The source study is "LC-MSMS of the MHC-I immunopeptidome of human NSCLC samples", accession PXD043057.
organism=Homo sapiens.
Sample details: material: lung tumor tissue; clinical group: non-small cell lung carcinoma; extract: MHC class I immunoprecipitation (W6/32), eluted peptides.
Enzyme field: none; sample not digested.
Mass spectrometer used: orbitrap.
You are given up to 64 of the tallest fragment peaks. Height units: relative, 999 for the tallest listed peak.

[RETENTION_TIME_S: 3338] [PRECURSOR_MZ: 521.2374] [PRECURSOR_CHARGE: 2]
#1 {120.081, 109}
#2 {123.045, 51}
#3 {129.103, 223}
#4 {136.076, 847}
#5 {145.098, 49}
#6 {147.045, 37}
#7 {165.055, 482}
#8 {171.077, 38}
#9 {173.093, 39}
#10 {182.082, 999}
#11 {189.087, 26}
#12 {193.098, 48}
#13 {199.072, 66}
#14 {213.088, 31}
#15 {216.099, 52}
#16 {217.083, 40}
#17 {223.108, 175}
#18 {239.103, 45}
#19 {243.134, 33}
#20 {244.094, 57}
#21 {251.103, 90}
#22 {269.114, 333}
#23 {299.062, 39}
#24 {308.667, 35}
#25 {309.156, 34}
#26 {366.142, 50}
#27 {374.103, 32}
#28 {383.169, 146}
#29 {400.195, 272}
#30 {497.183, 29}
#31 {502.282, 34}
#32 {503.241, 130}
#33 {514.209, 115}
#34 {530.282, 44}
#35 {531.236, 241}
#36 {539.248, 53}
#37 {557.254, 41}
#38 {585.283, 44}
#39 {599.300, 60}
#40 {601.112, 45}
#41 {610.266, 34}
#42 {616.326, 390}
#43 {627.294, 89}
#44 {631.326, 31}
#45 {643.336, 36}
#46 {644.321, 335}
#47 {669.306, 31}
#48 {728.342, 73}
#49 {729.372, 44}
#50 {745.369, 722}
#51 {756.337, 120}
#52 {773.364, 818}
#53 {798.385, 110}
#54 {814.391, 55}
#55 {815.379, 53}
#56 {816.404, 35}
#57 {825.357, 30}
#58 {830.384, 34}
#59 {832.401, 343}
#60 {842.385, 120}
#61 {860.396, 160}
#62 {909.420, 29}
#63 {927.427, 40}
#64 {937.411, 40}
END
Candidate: NERMLESY, probability 0.99
Elemental formula: C43H68N12O16S
Precursor mass error: +0.5 ppm
Intensity explained: 74%
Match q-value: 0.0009
Neutral mass: 1040.460 Da
Ion assignments:
136.076,immonium Y
182.082,y1
189.087,int(ES-CO)
199.072,int(ES-H2O)
216.099,a2
217.083,int(ES)
243.134,int(LE)
244.094,b2
251.103,y2-H2O
269.114,y2
383.169,b3-NH3
400.195,b3
503.241,a4
514.209,b4-NH3
531.236,b4
616.326,a5
627.294,b5-NH3
644.321,b5
745.369,a6
756.337,b6-NH3
773.364,b6
798.385,y6
832.401,a7
842.385,b7-H2O
860.396,b7
909.420,y7-H2O
927.427,y7